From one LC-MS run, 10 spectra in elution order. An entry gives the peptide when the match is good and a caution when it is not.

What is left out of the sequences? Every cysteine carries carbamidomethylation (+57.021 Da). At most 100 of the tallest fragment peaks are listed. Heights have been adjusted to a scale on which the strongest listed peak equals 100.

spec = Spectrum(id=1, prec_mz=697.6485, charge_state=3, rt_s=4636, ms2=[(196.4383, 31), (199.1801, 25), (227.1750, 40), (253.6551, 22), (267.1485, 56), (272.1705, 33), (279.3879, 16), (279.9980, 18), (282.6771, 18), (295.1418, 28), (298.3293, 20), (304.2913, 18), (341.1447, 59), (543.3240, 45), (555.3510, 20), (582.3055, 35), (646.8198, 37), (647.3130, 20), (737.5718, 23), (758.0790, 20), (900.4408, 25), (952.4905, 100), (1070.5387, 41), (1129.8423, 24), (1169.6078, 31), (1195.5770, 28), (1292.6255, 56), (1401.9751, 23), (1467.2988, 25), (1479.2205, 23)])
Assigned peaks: 582.3055 = y4, 952.4905 = y8, 1195.5770 = y11 +GAD, 1292.6255 = y12 +P, 646.8198 = y12^2, 295.1418 = b2 +FF, 267.1485 = a2, 341.1447 = internal-PGAD
Suggested sequence: FFSEGCAPGADPSSVFCKK (probable)
Mods: only the fixed ones | Explained intensity: 41%

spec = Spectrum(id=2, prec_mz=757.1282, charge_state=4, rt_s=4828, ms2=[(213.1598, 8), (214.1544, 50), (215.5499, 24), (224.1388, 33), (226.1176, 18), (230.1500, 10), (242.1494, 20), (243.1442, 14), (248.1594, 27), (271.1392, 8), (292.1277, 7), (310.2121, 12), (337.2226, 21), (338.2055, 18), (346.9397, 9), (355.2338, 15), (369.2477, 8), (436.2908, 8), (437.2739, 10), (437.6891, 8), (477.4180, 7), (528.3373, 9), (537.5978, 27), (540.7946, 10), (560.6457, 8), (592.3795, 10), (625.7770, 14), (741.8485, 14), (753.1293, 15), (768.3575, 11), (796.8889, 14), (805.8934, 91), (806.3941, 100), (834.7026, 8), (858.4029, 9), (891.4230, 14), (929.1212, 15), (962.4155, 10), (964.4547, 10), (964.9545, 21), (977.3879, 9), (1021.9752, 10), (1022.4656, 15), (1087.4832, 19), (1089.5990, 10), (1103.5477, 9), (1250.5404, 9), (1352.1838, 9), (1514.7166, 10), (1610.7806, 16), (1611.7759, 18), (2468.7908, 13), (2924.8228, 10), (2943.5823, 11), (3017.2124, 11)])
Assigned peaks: 248.1594 = y2 +TK, 1610.7806 = y13, 805.8934 = y13^2, 537.5978 = y13^3, 964.4547 = y16^2 +STE, 1021.9752 = y17^2 +D, 1087.4832 = y18^2 +M, 242.1494 = b2 +QL, 355.2338 = b3 +I, 230.1500 = y2-H2O, 224.1388 = b2-H2O, 337.2226 = b3-H2O, 338.2055 = b3-NH3, 436.2908 = b4-H2O, 437.2739 = b4-NH3, 592.3795 = b6-H2O, 540.7946 = b10-H2O^2, 214.1544 = a2, 213.1598 = internal-IV, 243.1442 = internal-NK, 271.1392 = internal-GVN, 369.2477 = internal-IVGV, 806.3941 = y13^2 M+1, 964.9545 = y16^2 M+1, 1611.7759 = y13 M+1
Suggested sequence: QLIVGVNKMDSTEPPYSENRYNEITK (probable)
Mods: none | Explained intensity: 63% | Organism: Sparus aurata

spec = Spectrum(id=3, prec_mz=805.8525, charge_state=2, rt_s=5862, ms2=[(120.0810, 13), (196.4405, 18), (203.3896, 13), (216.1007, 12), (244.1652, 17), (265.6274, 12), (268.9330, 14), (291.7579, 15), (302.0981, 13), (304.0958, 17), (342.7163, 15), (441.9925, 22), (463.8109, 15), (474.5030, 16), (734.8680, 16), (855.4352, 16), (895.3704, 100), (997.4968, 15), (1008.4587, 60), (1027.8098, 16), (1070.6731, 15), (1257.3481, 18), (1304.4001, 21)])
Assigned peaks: 895.3704 = y8, 1008.4587 = y9 +L, 304.0958 = b3 +GMD, 302.0981 = internal-DEG
Suggested sequence: GMDEGLLGMCVGESR (possible)

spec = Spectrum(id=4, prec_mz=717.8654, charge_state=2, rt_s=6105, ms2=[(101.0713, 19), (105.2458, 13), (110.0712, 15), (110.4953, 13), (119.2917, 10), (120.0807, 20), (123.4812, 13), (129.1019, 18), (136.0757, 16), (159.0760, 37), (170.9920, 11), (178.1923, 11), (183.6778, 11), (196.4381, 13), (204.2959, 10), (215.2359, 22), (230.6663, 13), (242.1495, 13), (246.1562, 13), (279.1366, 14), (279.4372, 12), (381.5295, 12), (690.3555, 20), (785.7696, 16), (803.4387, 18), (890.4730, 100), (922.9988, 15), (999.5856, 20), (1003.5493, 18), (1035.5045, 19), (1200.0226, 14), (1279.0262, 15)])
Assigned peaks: 690.3555 = y5, 803.4387 = y6 +L, 890.4730 = y7 +S, 1003.5493 = y8 +I, 159.0760 = b2 +TG
Suggested sequence: TGADSISLLELCR (probable)
Mods: only the fixed ones | Explained intensity: 33% | Organism: Sparus aurata

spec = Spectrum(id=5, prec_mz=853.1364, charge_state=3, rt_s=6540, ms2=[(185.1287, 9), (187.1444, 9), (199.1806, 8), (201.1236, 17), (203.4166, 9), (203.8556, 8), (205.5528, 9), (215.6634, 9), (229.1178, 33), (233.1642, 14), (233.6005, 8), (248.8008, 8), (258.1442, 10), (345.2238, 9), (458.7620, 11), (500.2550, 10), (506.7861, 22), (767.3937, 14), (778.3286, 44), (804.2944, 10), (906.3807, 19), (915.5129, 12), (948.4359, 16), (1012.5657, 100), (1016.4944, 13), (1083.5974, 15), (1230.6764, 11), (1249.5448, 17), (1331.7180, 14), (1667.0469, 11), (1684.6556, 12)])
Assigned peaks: 915.5129 = y8, 1012.5657 = y9 +P, 506.7861 = y9^2, 1083.5974 = y10 +A, 1230.6764 = y11 +F, 1331.7180 = y12 +T, 229.1178 = b2 +VE, 201.1236 = a2, 258.1442 = internal-TGV, 500.2550 = internal-PGM[Oxidation]VV
Suggested sequence: VETGVLKPGM[Oxidation]VVTFAPPQLTTEVK (probable)
Mods: oxidation on M10 | Explained intensity: 48%

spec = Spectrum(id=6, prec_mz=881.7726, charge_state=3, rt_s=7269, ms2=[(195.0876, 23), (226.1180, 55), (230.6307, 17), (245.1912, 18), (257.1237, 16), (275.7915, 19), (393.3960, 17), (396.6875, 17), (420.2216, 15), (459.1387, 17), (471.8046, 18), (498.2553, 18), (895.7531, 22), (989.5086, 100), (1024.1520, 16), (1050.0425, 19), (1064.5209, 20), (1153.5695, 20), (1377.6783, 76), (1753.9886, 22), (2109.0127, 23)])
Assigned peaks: 420.2216 = y4, 989.5086 = y9, 1377.6783 = y12 +PQY, 195.0876 = b2 +GH, 1064.5209 = b10, 226.1180 = internal-PQ
Suggested sequence: GHNGWVTQIATTPQYPDMILSASR (possible)

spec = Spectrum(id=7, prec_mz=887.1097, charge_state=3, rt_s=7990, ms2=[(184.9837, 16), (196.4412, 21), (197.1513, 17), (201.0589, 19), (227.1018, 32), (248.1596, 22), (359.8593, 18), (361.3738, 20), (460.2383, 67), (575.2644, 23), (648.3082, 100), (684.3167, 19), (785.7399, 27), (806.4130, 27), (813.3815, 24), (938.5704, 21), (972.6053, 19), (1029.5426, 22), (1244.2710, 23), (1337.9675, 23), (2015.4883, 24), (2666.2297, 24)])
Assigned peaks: 248.1596 = y2 +TK, 460.2383 = y4 +PD, 575.2644 = y5 +D, 1029.5426 = y9, 648.3082 = b5
Suggested sequence: RDNYVPEISALDQELIEVDPDTK (possible)

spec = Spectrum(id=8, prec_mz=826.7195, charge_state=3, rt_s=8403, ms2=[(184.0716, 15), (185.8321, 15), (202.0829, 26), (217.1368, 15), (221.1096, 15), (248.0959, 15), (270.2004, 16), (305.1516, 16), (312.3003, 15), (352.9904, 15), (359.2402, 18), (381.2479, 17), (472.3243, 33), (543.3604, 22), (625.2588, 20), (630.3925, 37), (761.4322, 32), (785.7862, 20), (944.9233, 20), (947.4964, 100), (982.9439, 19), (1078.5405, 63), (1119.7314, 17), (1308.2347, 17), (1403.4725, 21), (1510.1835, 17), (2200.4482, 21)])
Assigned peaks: 359.2402 = y3 +LAR, 472.3243 = y4 +I, 543.3604 = y5 +A, 630.3925 = y6 +S, 761.4322 = y7 +M, 947.4964 = y9 +GE, 1078.5405 = y10 +M, 202.0829 = b2 +NS, 184.0716 = b2-H2O
Suggested sequence: NSNSSIGGGGGGGGGGGGLMGEMSAILAR (probable)
Mods: none | Explained intensity: 53% | Organism: Sparus aurata

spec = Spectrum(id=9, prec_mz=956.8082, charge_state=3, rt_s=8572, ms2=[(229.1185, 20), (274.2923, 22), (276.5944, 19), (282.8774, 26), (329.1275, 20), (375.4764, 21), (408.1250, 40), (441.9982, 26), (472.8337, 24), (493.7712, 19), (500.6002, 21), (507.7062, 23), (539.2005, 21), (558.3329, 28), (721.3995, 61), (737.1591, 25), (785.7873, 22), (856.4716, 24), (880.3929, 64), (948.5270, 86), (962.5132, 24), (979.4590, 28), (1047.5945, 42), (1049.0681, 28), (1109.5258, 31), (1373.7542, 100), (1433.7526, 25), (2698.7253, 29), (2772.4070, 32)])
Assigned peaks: 558.3329 = y5, 721.3995 = y6 +Y, 948.5270 = y9 +GGI, 1047.5945 = y10 +V, 1373.7542 = y14, 408.1250 = b3 +M[Oxidation]ME, 880.3929 = b7, 979.4590 = b8 +V, 229.1185 = internal-VE, 329.1275 = internal-CPA
Suggested sequence: M[Oxidation]MEPVYLVEVQCPASAVGGIYGVLNR (possible) / MM[Oxidation]EPVYLVEVQCPASAVGGIYGVLNR (possible)
The fragments leave the site open.

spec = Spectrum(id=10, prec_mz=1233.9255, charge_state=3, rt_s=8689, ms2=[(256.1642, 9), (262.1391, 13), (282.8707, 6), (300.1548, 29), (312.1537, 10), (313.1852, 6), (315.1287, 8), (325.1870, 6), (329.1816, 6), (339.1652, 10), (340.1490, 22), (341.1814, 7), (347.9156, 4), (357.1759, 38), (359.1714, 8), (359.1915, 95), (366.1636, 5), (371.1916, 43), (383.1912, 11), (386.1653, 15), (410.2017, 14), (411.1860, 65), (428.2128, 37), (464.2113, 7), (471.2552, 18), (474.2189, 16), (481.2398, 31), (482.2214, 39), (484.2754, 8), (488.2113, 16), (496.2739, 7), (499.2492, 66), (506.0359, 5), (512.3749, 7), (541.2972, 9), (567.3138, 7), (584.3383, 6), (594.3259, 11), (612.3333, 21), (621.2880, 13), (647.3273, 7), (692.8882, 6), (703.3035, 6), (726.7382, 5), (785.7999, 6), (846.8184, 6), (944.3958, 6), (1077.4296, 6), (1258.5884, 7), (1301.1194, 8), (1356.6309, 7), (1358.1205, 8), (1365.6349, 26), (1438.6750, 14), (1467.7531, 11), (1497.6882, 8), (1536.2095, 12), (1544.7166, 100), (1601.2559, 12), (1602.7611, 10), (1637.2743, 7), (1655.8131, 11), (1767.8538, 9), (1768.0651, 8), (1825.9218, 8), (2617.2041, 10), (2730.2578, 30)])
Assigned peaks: 262.1391 = y2 +DK, 359.1915 = y3 +P, 474.2189 = y4 +D, 621.2880 = y5 +F, 1655.8131 = y14, 1825.9218 = y16 +GL, 1301.1194 = y23^2, 1438.6750 = y25^2 +FQ, 1544.7166 = y27^2 +PD, 1601.2559 = y28^2 +I, 357.1759 = b3 +QDL, 428.2128 = b4 +A, 499.2492 = b5 +A, 612.3333 = b6 +I, 341.1814 = y3-H2O, 359.1714 = y6-NH3^2, 1356.6309 = y24-NH3^2, 1536.2095 = y27-NH3^2, 339.1652 = b3-H2O, 340.1490 = b3-NH3, 410.2017 = b4-H2O, 411.1860 = b4-NH3, 481.2398 = b5-H2O, 482.2214 = b5-NH3, 594.3259 = b6-H2O, 329.1816 = a3, 471.2552 = a5, 584.3383 = a6, 256.1642 = internal-LAA, 300.1548 = internal-DLA, 366.1636 = internal-TTY, 371.1916 = internal-DLAA, 488.2113 = internal-PDFQ
Suggested sequence: QDLAAIPDFQSGAMENWGLTTYRETGLLFDPDK (probable)
Mods: none | Explained intensity: 73% | Organism: Sparus aurata

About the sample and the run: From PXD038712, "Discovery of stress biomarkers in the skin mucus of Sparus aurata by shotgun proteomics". The sample was taken from Sparus aurata. Sample details: material: skin mucus; treatment: hypoxia. Protease for the digest: trypsin. Instrument = Q Exactive.